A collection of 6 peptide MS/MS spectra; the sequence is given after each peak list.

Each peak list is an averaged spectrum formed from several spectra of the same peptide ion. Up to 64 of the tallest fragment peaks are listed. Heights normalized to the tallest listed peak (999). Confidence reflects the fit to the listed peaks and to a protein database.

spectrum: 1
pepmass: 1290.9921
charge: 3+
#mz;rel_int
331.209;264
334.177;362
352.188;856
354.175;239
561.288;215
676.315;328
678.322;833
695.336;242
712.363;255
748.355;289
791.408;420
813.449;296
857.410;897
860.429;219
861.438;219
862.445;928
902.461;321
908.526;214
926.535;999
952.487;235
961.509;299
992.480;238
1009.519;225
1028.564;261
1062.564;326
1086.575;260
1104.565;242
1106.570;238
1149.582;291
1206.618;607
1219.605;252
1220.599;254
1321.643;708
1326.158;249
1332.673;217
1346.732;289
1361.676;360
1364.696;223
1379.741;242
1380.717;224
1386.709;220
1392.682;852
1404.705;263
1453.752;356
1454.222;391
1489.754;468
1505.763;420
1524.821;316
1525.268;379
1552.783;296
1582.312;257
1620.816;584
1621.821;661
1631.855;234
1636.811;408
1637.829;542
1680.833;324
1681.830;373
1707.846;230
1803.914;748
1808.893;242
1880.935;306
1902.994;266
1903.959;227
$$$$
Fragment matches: 926.535 (b9), 862.445 (y8), 1392.682 (y14), 678.322 (y6), 1321.643 (y13), 1206.618 (y12), 1637.829 (y16 isotope), 791.408 (y7), 1505.763 (y15), 1636.811 (y16), 1062.564 (y10), 961.509 (y9), 813.449 (b8), 1149.582 (y11), 331.209 (y3), 1808.893 (y18), 354.175 (internal PQQ), 1707.846 (y17), 908.526 (b9-H2O)
Best match: ALPTYGPLLPAAVTSAN(deam)PQQATAMLADGSTVALSMEGVR 90%
Residues the ladder does not order: A1-L8, P10-A21, S34-E36, G37-R39

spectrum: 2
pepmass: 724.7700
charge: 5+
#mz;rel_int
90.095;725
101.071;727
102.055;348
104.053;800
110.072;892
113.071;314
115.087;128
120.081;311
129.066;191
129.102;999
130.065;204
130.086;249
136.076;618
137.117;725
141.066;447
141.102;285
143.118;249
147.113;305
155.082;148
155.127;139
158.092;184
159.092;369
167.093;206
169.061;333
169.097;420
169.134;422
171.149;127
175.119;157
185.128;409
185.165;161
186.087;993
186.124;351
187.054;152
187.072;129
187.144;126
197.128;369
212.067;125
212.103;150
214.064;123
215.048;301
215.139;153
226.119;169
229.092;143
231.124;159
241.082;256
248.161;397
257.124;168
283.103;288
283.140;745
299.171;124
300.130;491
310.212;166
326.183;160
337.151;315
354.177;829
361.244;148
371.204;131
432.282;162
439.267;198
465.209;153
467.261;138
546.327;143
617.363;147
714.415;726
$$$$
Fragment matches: 129.102 (y1-H2O), 186.087 (b2), 110.072 (imm(H)), 354.177 (internal PANA), 104.053 (imm(M)), 283.140 (internal PAN), 101.071 (imm(Q)), 714.415 (y7), 300.130 (b3), 248.161 (y2), 102.055 (imm(E)), 169.061 (b2-NH3), 147.113 (y1), 283.103 (b3-NH3), 130.086 (y1-NH3), 158.092 (a2), 257.124 (internal ANA), 310.212 (internal PVI), 432.282 (y4), 361.244 (y3), 617.363 (y6), 546.327 (y5), 467.261 (internal PANAL), 299.171 (internal NAL)
Best match: ANNVGELEKHKDKPVIVVDGSGMQCQEPANALTK 90%
Residues the ladder does not order: A1-N2, V4-E27

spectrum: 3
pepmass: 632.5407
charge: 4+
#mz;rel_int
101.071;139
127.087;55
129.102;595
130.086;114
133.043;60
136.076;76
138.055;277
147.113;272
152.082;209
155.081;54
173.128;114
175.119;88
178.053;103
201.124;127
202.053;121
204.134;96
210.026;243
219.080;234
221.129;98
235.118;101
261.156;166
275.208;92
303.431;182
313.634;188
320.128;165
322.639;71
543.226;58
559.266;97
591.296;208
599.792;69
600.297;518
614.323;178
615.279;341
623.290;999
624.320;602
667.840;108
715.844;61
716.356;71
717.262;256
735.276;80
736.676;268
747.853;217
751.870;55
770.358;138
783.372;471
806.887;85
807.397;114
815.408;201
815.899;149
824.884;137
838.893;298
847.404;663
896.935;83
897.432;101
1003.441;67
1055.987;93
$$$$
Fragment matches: 847.404 (y14 2+), 129.102 (y1-H2O), 783.372 (y13 2+), 838.893 (y14-NH3 2+), 147.113 (y1), 736.676 (y19 3+), 717.262 (b7-H2O), 219.080 (b2), 747.853 (y12 2+), 815.408 (y14-CH4SO 2+), 320.128 (b3), 815.899 (y14-CH4SO 2+ isotope), 101.071 (imm(Q)), 770.358 (y20 3+), 130.086 (y1-NH3), 667.840 (y11 2+), 897.432 (y15 2+ isotope), 1055.987 (y18 2+), 275.208 (y2), 896.935 (y15 2+), 735.276 (b7), 133.043 (imm(C(cam))), 155.081 (b2-CH4SO)
Best match: AM(ox)TPGC(cam)TVQAC(cam)GLRDNM(ox)DELKK 90%
Residues the ladder does not order: A1-M2, G5-T7, G12-L20

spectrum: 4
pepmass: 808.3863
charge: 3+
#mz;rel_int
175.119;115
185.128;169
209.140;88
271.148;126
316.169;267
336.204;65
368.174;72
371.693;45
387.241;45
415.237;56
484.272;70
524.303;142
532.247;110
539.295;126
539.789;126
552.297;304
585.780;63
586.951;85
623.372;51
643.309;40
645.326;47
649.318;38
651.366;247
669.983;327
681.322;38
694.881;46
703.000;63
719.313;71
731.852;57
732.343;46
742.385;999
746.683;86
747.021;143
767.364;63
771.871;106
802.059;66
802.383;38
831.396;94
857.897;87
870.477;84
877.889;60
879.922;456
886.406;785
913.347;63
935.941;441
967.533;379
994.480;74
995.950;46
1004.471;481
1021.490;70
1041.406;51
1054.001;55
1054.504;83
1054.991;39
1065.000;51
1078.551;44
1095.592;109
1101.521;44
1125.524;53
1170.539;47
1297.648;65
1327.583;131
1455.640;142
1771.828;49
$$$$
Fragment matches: 742.385 (y8), 967.533 (y10), 552.297 (b5), 316.169 (b3), 651.366 (b6), 185.128 (b2), 747.021 (y22 3+), 524.303 (a5), 539.789 (y11-NH3 2+), 539.295 (y11-H2O 2+), 175.119 (y1), 532.247 (y6), 1095.592 (y11), 870.477 (y9), 1054.504 (y21 2+), 994.480 (b20-H2O 2+), 368.174 (internal MVH), 484.272 (y10 2+), 336.204 (internal VHV), 1297.648 (y13), 877.889 (y18-H2O 2+), 415.237 (b4), 623.372 (a6), 645.326 (y7), 995.950 (y20-H2O 2+), 371.693 (y8 2+), 387.241 (a4), 1054.991 (y21 2+ isotope), 802.383 (p-H2O 3+)
Best match: ALMVHVGGDN(deam)MSDQPKPLGGGGER 99%
Residues the ladder does not order: A1-L2, G7-M11, S12-D13, G19-E23

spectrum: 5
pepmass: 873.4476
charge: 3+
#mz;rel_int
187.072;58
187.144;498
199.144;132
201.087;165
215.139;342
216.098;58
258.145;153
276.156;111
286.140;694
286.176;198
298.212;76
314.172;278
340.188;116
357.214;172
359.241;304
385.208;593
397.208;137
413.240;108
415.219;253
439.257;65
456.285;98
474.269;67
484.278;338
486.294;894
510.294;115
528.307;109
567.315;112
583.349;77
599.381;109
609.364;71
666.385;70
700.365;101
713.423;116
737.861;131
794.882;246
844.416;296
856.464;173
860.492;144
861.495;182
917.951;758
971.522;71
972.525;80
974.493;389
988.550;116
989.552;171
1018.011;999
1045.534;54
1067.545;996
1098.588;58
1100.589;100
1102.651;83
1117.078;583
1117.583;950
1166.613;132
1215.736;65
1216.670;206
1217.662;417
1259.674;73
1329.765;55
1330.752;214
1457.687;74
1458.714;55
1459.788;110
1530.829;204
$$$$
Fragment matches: 1117.583 (y19 2+), 286.140 (b3), 385.208 (b4), 484.278 (b5), 359.241 (y3), 314.172 (internal DVV), 286.176 (internal VVS), 856.464 (y7), 357.214 (a4), 258.145 (a3), 737.861 (y12 2+), 413.240 (internal DVVV), 700.365 (y6), 456.285 (a5), 583.349 (b6), 298.212 (internal VVV), 1457.687 (y12-NH3), 474.269 (y4), 187.072 (b2), 1458.714 (y12-NH3 isotope)
Best match: ADVVVVSIFVN(deam)PMQFDRPEDLAR 99%
Residues the ladder does not order: A1-D2, S7-N11, P12-D16, P18-E19, L21-R23

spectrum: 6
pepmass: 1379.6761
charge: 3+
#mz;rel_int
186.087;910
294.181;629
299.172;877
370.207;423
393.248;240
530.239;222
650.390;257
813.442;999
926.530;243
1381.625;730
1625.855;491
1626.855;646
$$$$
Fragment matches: 813.442 (y14 2+), 186.087 (b2), 299.172 (b3), 1626.855 (y14 isotope), 294.181 (y2), 1625.855 (y14), 370.207 (b4), 650.390 (y6), 926.530 (y8), 393.248 (y3), 530.239 (b5)
Best match: ANIAC(cam)PSILDYSILNDNGSMFNTPPTFAWYLSGLVFK 90%
Residues the ladder does not order: A1-N2, P6-T23, P24-W29, Y30-L31, S32-L34, F36-K37

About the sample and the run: Taxonomy: Escherichia coli. Peptides were fragmented with HCD.